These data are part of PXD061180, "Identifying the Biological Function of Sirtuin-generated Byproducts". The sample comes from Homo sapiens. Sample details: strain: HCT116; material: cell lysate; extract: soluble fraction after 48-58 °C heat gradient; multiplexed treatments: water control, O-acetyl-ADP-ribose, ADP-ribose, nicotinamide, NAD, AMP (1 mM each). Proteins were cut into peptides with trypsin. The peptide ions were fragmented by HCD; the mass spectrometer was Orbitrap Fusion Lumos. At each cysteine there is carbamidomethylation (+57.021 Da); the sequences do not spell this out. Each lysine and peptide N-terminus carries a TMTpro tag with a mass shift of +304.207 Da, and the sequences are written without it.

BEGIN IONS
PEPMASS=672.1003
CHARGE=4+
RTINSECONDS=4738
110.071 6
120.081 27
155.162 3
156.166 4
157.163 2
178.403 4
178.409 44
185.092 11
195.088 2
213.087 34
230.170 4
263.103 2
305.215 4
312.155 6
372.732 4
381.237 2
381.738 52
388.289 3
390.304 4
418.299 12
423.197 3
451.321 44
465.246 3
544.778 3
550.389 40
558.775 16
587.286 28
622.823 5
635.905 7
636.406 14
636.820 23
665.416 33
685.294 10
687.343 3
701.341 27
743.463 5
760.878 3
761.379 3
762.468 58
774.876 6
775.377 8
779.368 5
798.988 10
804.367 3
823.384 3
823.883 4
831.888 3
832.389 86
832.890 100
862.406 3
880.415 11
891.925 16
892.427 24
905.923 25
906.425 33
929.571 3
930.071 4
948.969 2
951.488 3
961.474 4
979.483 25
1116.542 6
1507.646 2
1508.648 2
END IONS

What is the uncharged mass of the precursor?
Result 2684.372 Da; calc: (m/z − 1.00728) × 4.

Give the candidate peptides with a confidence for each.
CANETVHGVEFDFIPDVK
Conf.: 0.99
Close rivals: none

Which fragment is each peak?
110.071 [Imm-H], 120.081 [Imm-F], 185.092 [internal PD-CO], 195.088 [internal HG], 213.087 [internal PD], 263.103 [internal FD], 305.215 [whole tag], 312.155 [internal PDV], 372.732 [y4-H2O++], 381.738 [y4++], 423.197 [internal HGVE], 451.321 [y1], 465.246 [b1], 550.389 [y2], 558.775 [b7++], 587.286 [b8++], 636.820 [b9++], 665.416 [y3], 701.341 [b10++], 762.468 [y4], 774.876 [b11++], 775.377 [b11++ 13C], 779.368 [b4], 823.384 [b12-H2O++], 823.883 [b12-NH3++], 832.389 [b12++], 832.890 [b12++ 13C], 862.406 [b5-H2O], 880.415 [b5], 905.923 [b13++], 906.425 [b13++ 13C], 951.488 [a6], 961.474 [b6-H2O], 979.483 [b6], 1116.542 [b7]

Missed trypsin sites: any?
No.